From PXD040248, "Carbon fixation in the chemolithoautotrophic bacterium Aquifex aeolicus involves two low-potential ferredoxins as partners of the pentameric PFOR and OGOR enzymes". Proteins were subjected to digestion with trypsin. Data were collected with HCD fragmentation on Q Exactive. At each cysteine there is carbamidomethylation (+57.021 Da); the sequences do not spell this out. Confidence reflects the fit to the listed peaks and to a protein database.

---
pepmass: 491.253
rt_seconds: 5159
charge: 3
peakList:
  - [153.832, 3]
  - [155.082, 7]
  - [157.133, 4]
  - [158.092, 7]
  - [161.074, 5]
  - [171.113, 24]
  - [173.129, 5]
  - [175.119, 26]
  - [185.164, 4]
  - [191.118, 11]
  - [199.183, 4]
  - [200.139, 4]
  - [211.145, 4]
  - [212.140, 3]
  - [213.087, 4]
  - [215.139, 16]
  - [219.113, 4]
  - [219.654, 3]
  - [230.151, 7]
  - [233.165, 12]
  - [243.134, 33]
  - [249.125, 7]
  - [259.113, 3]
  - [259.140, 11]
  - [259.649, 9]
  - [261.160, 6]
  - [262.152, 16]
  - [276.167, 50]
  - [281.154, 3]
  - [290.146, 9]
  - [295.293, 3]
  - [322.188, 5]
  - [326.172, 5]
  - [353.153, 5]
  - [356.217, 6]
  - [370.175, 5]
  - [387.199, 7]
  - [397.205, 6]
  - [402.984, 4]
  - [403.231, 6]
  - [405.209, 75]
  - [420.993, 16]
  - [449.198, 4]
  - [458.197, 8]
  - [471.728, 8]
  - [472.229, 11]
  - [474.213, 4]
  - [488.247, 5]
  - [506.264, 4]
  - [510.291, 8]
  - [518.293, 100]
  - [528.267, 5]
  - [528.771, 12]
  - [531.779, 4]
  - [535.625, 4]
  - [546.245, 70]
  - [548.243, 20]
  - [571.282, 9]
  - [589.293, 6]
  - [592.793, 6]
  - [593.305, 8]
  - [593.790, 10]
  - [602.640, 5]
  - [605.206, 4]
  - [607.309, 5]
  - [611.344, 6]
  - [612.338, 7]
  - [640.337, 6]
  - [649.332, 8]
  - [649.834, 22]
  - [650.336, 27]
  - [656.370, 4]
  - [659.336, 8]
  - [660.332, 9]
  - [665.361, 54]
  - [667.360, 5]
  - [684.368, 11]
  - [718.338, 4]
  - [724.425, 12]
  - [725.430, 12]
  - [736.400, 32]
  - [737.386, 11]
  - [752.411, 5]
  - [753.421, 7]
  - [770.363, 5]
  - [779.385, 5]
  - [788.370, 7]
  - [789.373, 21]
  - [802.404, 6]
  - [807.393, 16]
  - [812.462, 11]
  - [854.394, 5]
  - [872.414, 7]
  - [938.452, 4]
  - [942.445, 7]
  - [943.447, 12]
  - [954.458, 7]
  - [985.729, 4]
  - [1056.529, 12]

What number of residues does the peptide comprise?
It has 12 residues.

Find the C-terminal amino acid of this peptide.
Arginine [R].

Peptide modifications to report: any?
No reportable modification.

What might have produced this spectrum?
TKEFTEAFLETR - secure, 99%

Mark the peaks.
  158.09 y1-NH3
  175.12 y1
  212.14 b2-H2O
  230.15 b2
  259.14 y2-NH3
  259.65 y4 2+
  276.17 y2
  387.20 y3-H2O
  405.21 y3
  488.25 b4-H2O
  506.26 b4
  518.29 y4
  589.29 b5-H2O
  607.31 b5
  665.36 y5
  718.34 b6-H2O
  736.40 y6
  789.37 b7-H2O
  807.39 b7
  954.46 b8
Apparently also in the isolation window: GREDLIKPLVSHEESDSASLDR [z=5] - y2 290.15, y3 403.23, b4 458.20, b5 571.28, b6 684.37, b7 812.46